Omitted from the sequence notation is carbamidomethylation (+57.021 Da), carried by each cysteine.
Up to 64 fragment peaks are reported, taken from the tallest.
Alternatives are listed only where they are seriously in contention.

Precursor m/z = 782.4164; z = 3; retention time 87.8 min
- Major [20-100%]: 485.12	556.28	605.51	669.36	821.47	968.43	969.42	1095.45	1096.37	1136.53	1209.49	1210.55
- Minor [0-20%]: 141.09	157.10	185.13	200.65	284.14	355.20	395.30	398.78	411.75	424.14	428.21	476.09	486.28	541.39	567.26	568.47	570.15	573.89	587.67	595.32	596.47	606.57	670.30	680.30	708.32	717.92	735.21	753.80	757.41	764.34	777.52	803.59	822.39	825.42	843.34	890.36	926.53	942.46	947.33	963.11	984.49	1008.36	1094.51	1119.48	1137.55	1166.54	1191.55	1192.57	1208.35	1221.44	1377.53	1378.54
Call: FGAGYVIIM[+15.9949]PAPEGTGVLAGGPVR [0.90]
Formula: C107H169N27O30S
Calculated mass: 2344.2249 Da
Mass error: +1.0 ppm
Organism: Filifactor alocis
Residues whose order the peaks leave open: F1-V6, P10-A11, P12-G14, G16-V17, G21-R24
Annotated peaks:
1209.49	y(13)+
968.43	b(9)+
1210.55	y(13)+ isotope
821.47	b(8)+
485.12	y(5)+
556.28	y(6)+
669.36	y(7)+
969.42	b(9)+ isotope
605.51	y(13)++
1136.53	b(11)+
596.47	y(13)-H2O++
825.42	y(9)+
708.32	b(7)+
670.30	y(7)+ isotope
157.10	y(1)-H2O+
1137.55	b(11)+ isotope
1094.51	y(12)-H2O+
595.32	b(6)+
486.28	y(5)+ isotope
926.53	y(10)+
822.39	b(8)+ isotope
567.26	a(6)+
680.30	a(7)+ or y(15)-H2O++
428.21	y(4)+
753.80	y(16)-H2O++

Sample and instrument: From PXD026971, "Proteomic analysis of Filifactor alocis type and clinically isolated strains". Material from Filifactor alocis was analysed. Conditions of this sample: material: cells; medium: fastidious anaerobe agar; time: 3 days; extract: tryptic digest (PreOmics iST). The peptides come from proteins digested with trypsin. Acquired on Orbitrap Fusion with HCD. Fragment m/z values are accurate only to about 0.5.